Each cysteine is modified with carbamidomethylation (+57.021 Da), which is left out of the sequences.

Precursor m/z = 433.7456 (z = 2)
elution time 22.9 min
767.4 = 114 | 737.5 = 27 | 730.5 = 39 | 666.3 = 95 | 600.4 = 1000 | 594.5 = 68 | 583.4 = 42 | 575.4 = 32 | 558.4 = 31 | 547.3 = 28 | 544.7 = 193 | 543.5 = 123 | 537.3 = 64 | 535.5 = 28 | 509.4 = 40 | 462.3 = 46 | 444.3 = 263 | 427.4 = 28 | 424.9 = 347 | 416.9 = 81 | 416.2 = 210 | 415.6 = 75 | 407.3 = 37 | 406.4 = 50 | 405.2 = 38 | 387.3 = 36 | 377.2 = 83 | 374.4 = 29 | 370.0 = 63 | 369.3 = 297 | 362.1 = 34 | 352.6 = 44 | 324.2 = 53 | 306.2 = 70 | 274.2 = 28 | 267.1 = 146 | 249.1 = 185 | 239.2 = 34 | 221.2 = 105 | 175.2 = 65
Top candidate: EHGVGLVR 99%
Elemental formula: C37H63N13O11 | Theoretical neutral mass: 865.4770 Da | Precursor error: -0.4 ppm | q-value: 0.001 | Observed mass: 865.477 Da | Stretches of unproven order: none
Peak labels: {"175.2": "y1", "239.2": "a2", "249.1": "b2-H2O", "267.1": "b2", "274.2": "y2", "306.2": "b3-H2O", "324.2": "b3", "369.3": "y3-H2O or y7++", "387.3": "y3", "405.2": "b4-H2O", "424.9": "parent-H2O++", "444.3": "y4", "462.3": "b5-H2O", "543.5": "y5", "575.4": "b6-H2O", "583.4": "y6-NH3", "600.4": "y6", "737.5": "y7"}

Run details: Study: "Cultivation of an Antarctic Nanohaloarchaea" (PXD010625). Conditions of this sample: run type: fraction series; organism: Candidatus Nanohaloarchaeum antarcticus with Halorubrum lacusprofundi (enrichment co-culture); material: cells (whole cell protein extract); extract: SDS-PAGE gel slice, in-gel trypsin digest; fraction: gel slice below 52 kDa. Peptides were produced with trypsin as the protease. Instrument of acquisition: Orbitrap Fusion Lumos. Fragment masses are of low resolution, good to about 0.5 m/z.